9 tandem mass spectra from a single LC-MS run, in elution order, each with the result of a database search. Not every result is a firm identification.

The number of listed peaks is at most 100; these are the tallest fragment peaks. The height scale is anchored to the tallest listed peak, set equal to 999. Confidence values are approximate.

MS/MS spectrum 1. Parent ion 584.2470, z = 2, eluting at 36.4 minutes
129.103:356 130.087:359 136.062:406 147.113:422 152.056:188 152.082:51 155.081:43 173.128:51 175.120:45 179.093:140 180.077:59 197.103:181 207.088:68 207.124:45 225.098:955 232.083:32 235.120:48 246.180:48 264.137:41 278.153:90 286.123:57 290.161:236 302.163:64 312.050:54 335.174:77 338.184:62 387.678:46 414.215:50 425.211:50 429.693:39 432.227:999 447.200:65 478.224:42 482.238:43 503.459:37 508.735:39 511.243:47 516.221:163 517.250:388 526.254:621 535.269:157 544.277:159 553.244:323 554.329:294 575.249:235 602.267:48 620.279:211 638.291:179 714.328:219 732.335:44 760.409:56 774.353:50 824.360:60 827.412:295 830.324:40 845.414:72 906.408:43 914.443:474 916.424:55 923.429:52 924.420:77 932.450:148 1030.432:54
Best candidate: HSLSGSS(+79.97)PGMK
Confidence: leaning, 70%
Other candidates: HSLSGS(+79.97)SPGMK [doubtful, 25%]
Same sequence; the site is what is uncertain.
Taxon: Homo sapiens
Assigned peaks (best match):
147.113,y1+
278.153,y2+
335.174,y3+
432.227,y4+
830.324,y8+
1030.432,y10+
225.098,b2+
338.184,b3+
425.211,b4+
482.238,b5+
129.103,y1-H2O+
130.087,y1-NH3+
414.215,y4-H2O+
732.335,y8-H3PO4+
845.414,y9-H3PO4+
932.450,y10-H3PO4+
207.088,b2-H2O+
638.291,b7-H3PO4+
197.103,a2+
535.269,parent-H3PO4++
575.249,parent-H2O++
155.081,int PG
286.123,int PGM

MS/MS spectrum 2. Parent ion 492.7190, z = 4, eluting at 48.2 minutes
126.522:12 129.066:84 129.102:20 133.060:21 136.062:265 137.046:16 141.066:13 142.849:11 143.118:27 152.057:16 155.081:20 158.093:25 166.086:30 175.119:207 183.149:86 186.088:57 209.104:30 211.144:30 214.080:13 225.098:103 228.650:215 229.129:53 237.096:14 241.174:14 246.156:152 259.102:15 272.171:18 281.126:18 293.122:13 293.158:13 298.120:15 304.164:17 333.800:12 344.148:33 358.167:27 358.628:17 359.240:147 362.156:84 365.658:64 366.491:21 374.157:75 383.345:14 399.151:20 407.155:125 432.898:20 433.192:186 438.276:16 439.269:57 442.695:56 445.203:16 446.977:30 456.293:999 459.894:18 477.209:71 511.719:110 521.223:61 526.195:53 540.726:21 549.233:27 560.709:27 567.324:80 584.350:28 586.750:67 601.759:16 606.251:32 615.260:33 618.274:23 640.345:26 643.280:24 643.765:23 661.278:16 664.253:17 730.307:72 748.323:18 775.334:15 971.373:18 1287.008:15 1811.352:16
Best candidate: SHHAPMS(+79.97)PGSSGGGGQPLAR
Confidence: fairly confident, 95%
Modifications: phosphorylation on S7 | Calculated mass: 1966.8469 Da | Precursor mass error: -0.0 ppm | Backbone bonds with an ion: 9 of 19 | Taxon: Homo sapiens | Residues whose order the peaks leave open: S1-H2, P5-G14
Assigned peaks:
175.119,y1+
246.156,y2+
359.240,y3+
456.293,y4+
228.650,y4++
584.350,y5+
225.098,b2+
362.156,b3+
433.192,b4+
664.253,b14++
158.093,y1-NH3+
229.129,y2-NH3+
439.269,y4-NH3+
567.324,y5-NH3+
344.148,b3-H2O+
643.280,b6-H2O+
730.307,b7-H3PO4+
365.658,b7-H3PO4++
442.695,b9-H3PO4++
526.195,b10-H2O++
586.750,b13-H3PO4++
615.260,b14-H3PO4++
643.765,b15-H3PO4++
155.081,int PG
183.149,int PL-CO
186.088,int GQ
209.104,int HA
211.144,int PL
259.102,int SGGG

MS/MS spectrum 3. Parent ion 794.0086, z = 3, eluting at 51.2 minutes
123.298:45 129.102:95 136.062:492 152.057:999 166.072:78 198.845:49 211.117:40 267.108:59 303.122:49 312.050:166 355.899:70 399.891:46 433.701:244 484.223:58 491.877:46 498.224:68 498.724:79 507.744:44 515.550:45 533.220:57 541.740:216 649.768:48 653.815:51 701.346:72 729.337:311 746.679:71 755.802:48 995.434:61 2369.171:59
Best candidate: DRTC(+57.02)PVHESPSGIDTSETS(+79.97)PK
Confidence: doubtful, 30%
Other candidates: DRTC(+57.02)PVHESPSGIDTS(+79.97)ETSPK [doubtful, 20%]; DRTC(+57.02)PVHESPS(+79.97)GIDTSETSPK [doubtful, 15%]; DRTC(+57.02)PVHESPSGIDTSET(+79.97)SPK [doubtful, 10%]; other [doubtful, 25%]
Same sequence; the site is what is uncertain.
Assigned peaks (best match):
649.768,y12++
533.220,b4+
267.108,b4++
729.337,b6+
433.701,b7++
995.434,b8+
498.224,b8++
541.740,b9++
129.102,y1-H2O+
701.346,a6+
498.724,b8++ isotope

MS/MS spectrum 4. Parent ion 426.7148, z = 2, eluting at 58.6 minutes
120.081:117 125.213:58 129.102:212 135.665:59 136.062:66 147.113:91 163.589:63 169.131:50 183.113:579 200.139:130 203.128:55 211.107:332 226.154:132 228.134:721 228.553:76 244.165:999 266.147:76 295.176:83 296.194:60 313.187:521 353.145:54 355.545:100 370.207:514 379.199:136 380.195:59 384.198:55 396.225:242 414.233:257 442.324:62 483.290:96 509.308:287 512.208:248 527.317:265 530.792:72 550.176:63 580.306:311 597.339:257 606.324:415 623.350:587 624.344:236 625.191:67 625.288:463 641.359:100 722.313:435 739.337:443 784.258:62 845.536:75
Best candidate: LNLTS(+79.97)PK
Confidence: fairly confident, 95%
Modifications: phosphorylation on S5 | Calculated mass: 851.4154 Da | Precursor mass error: -0.4 ppm | Backbone bonds with an ion: 5 of 6 | Taxon: Homo sapiens | Residues whose order the peaks leave open: T4-S5
Assigned peaks:
147.113,y1+
244.165,y2+
512.208,y4+
625.288,y5+
739.337,y6+
228.134,b2+
129.102,y1-H2O+
226.154,y2-H2O+
313.187,y3-H3PO4+
414.233,y4-H3PO4+
527.317,y5-H3PO4+
641.359,y6-H3PO4+
722.313,y6-NH3+
211.107,b2-NH3+
200.139,a2+

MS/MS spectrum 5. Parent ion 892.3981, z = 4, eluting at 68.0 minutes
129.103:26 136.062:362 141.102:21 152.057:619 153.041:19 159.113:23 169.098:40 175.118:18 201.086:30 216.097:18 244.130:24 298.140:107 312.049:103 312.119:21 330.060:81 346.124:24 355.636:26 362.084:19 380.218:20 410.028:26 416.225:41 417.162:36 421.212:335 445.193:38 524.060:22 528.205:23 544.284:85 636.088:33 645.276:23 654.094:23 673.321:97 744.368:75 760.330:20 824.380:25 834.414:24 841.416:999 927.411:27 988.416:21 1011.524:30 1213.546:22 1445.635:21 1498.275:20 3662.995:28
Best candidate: VSEEAESQQQWDTSKGEQVS(+79.97)QNGLPAEQGSPR
Confidence: tentative, 50%
Other candidates: VSEEAESQQQWDTS(+79.97)KGEQVSQNGLPAEQGSPR [doubtful, 25%]; VSEEAESQQQWDT(+79.97)SKGEQVSQNGLPAEQGSPR [doubtful, 15%]; other [doubtful, 10%]
Same sequence; the site is what is uncertain.
Taxon: Homo sapiens
Assigned peaks (best match):
175.118,y1+
416.225,y4+
544.284,y5+
673.321,y6+
744.368,y7+
841.416,y8+
421.212,y8++
1011.524,y10+
824.380,y15++
445.193,b4+
645.276,b6+
988.416,b9+
169.098,b2-H2O+
298.140,b3-H2O+
159.113,a2+
201.086,int EA
216.097,int SQ
346.124,int SEE
417.162,int SEEA

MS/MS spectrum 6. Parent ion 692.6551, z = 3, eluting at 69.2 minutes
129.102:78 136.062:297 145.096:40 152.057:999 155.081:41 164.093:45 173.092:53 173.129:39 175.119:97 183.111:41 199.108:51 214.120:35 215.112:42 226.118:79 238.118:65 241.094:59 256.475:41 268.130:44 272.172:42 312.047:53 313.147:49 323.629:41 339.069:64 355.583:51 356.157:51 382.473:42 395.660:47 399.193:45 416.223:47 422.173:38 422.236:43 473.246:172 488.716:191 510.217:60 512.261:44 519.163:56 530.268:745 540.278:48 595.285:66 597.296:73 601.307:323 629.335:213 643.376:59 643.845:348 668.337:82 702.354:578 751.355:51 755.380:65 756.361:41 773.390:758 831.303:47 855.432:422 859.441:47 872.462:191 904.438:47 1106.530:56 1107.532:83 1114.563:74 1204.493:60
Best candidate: NGS(+79.97)PTPAGSLGGGAVATAGGPGSR
Confidence: leaning, 75%
Other candidates: NGSPT(+79.97)PAGSLGGGAVATAGGPGSR [doubtful, 15%]; other [doubtful, 10%]
Same sequence; the site is what is uncertain.
Taxon: Homo sapiens
Assigned peaks (best match):
175.119,y1+
416.223,y4+
473.246,y5+
530.268,y6+
601.307,y7+
702.354,y8+
773.390,y9+
872.462,y10+
1114.563,y14+
339.069,b3+
1204.493,b14+
399.193,y4-NH3+
512.261,y6-H2O+
755.380,y9-H2O+
756.361,y9-NH3+
855.432,y10-NH3+
241.094,b3-H3PO4+
519.163,b5-H2O+
831.303,b9-H2O+
1106.530,b14-H3PO4+
145.096,int AT-CO
155.081,int GP
173.092,int AT
199.108,int PT
226.118,int PAG

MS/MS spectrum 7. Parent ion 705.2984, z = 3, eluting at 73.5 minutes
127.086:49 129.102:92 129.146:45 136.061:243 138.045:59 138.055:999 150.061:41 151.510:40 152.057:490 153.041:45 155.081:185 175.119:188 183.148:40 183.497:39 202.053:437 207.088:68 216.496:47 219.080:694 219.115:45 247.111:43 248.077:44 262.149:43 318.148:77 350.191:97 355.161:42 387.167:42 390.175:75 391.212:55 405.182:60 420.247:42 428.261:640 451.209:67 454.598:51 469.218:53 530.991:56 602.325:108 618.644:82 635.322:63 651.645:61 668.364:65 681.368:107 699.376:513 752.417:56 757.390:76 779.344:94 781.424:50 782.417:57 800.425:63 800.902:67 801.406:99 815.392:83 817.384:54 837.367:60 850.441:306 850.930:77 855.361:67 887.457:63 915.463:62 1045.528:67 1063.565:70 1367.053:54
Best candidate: AM(+15.99)VS(+79.97)PFHS(+79.97)PPSTPSSPGVR
Confidence: leaning, 65%
Other candidates: AM(+15.99)VSPFHS(+79.97)PPS(+79.97)TPSSPGVR [doubtful, 20%]; AM(+15.99)VSPFHS(+79.97)PPST(+79.97)PSSPGVR [doubtful, 10%]
Same sequence; the site is what is uncertain.
Taxon: Homo sapiens
Assigned peaks (best match):
175.119,y1+
428.261,y4+
602.325,y6+
699.376,y7+
350.191,y7++
800.425,y8+
887.457,y9+
219.080,b2+
318.148,b3+
681.368,y7-H2O+
782.417,y8-H2O+
155.081,b2-CH4SO+
387.167,b4-H3PO4+

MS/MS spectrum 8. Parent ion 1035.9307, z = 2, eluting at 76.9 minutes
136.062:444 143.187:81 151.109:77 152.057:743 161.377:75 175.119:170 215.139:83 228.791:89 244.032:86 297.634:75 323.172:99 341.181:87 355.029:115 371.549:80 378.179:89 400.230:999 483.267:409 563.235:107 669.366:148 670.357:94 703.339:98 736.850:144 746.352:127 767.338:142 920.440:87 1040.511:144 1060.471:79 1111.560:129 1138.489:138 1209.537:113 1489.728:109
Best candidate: (-17.03)-QGSITS(+79.97)PQANEQSVT(+79.97)PQR
Confidence: tentative, 55%
Other candidates: (-17.03)-QGSIT(+79.97)SPQANEQSVT(+79.97)PQR [doubtful, 25%]; (-17.03)-QGS(+79.97)ITSPQANEQSVT(+79.97)PQR [doubtful, 10%]
Same sequence; the site is what is uncertain.
Taxon: Homo sapiens
Assigned peaks (best match):
175.119,y1+
400.230,y3+
767.338,y6+
1138.489,y9+
1209.537,y10+
483.267,y4-H3PO4+
563.235,y4-H2O+
669.366,y6-H3PO4+
1040.511,y9-H3PO4+
215.139,int IT

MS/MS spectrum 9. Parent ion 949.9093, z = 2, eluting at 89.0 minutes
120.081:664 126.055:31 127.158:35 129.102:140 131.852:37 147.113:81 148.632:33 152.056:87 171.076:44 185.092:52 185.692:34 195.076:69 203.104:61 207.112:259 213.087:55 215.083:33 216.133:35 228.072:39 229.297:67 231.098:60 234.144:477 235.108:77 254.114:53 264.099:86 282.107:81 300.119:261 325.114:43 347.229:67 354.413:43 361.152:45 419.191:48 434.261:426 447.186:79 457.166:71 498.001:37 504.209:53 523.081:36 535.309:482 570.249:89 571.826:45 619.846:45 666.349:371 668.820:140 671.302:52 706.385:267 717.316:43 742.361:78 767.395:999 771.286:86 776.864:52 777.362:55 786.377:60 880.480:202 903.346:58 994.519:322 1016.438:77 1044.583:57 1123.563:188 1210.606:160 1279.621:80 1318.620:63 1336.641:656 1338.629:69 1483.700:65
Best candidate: ETSFGS(+79.97)SENITMTSLSK
Confidence: confident, 98%
Modifications: phosphorylation on S6 | Calculated mass: 1897.8016 Da | Precursor mass error: +1.3 ppm | Backbone bonds with an ion: 12 of 16 | Taxon: Homo sapiens | Residues whose order the peaks leave open: E1-T2, S3-S6
Assigned peaks:
147.113,y1+
234.144,y2+
347.229,y3+
434.261,y4+
535.309,y5+
666.349,y6+
767.395,y7+
880.480,y8+
994.519,y9+
1123.563,y10+
1210.606,y11+
231.098,b2+
129.102,y1-H2O+
216.133,y2-H2O+
1279.621,y12-H3PO4+
1336.641,y13-H3PO4+
668.820,y13-H3PO4++
1483.700,y14-H3PO4+
742.361,y14-H3PO4++
213.087,b2-H2O+
300.119,b3-H2O+
447.186,b4-H2O+
504.209,b5-H2O+
203.104,a2+
207.112,int SF-CO
235.108,int SF
120.081,immonium F

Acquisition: Biological source: Homo sapiens. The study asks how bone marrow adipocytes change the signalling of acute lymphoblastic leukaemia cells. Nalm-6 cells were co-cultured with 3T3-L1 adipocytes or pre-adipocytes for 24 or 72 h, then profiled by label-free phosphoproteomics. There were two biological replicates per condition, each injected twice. Conditions of this sample: strain: Nalm-6; material: leukaemia cells isolated from co-culture; health: acute lymphoblastic leukaemia; medium: RPMI 1640 with 10% FBS; extract: phosphopeptides (TiO2 enrichment). enzyme=trypsin. The instrument in this experiment was Q Exactive; ions were fragmented by HCD.